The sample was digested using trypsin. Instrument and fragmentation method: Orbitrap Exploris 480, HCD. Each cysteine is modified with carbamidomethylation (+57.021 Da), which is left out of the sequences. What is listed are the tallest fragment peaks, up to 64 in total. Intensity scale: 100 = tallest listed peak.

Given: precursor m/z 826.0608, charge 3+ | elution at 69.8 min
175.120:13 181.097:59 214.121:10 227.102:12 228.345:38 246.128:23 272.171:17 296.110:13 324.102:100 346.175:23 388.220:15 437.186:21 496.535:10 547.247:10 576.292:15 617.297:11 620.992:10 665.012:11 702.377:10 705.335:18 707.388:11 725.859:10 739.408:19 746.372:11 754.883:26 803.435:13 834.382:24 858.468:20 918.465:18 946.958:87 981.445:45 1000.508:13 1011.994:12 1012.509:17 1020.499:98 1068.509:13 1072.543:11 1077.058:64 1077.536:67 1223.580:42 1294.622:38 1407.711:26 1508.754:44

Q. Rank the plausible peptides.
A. YCLFGNNVTLANKFESCSVPR
Confidence in the match: 0.99

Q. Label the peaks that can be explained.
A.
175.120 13 y1
181.097 59 n/a
214.121 10 int. NV
227.102 12 n/a
228.345 38 n/a
246.128 23 n/a
272.171 17 y2
296.110 13 a2
324.102 100 b2
346.175 23 n/a
388.220 15 n/a
437.186 21 b3
496.535 10 n/a
547.247 10 n/a
576.292 15 n/a
617.297 11 n/a
620.992 10 n/a
665.012 11 n/a
702.377 10 n/a
705.335 18 y6
707.388 11 n/a
725.859 10 n/a
739.408 19 n/a
746.372 11 y13-NH3^2+
754.883 26 y13^2+
803.435 13 n/a
834.382 24 y7
858.468 20 n/a
918.465 18 y16^2+
946.958 87 y17^2+
981.445 45 y8
1000.508 13 n/a
1011.994 12 y18-NH3^2+
1012.509 17 n/a
1020.499 98 y18^2+
1068.509 13 n/a
1072.543 11 n/a
1077.058 64 y19^2+
1077.536 67 n/a
1223.580 42 y10
1294.622 38 y11
1407.711 26 y12
1508.754 44 y13

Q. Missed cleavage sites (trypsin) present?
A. Yes, 1: after K13.

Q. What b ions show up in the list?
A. b2 and b3.

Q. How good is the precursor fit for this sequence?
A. Calc. m/z 826.0631, error -2.8 ppm.